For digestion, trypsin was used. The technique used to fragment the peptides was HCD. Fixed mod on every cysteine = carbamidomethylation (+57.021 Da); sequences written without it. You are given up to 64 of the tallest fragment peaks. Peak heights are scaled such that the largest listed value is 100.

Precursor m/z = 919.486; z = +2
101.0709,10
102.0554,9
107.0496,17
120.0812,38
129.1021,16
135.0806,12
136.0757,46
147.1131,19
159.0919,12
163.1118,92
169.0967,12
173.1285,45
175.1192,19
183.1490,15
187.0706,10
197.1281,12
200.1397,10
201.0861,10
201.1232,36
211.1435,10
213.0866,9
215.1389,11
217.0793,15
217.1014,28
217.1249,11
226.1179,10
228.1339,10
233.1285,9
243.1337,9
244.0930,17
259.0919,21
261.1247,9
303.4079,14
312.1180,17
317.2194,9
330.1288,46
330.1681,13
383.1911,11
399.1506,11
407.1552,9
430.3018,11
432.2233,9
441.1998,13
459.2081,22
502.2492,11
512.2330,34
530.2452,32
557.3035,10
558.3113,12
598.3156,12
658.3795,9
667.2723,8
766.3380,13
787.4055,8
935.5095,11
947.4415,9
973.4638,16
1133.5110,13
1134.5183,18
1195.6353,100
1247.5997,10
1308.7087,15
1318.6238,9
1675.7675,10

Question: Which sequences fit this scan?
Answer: SIEEALPYYENVLGLK
Confidence in the match: confident

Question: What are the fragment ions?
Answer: 102.0554 (imm(E)); 129.1021 (y1-H2O); 136.0757 (imm(Y)); 147.1131 (y1); 173.1285 (a2); 201.1232 (b2); 312.1180 (int(EEA-H2O)); 317.2194 (y3); 330.1288 (int(EEA)); 330.1681 (b3); 407.1552 (int(YEN)); 430.3018 (y4); 441.1998 (b4-H2O); 459.2081 (b4); 502.2492 (a5); 512.2330 (b5-H2O); 530.2452 (b5); 598.3156 (y10^2); 667.2723 (int(PYYEN)); 766.3380 (int(PYYENV)); 935.5095 (y8); 1195.6353 (y10); 1308.7087 (y11)

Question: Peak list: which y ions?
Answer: y1, y3, y4, y8, y10 and y11.

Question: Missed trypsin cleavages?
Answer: No, none.

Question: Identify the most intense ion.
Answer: m/z 1195.6353, ion y10, the last 10 residues (PYYENVLGLK), charge 1+.

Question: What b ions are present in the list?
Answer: b2, b3, b4 and b5.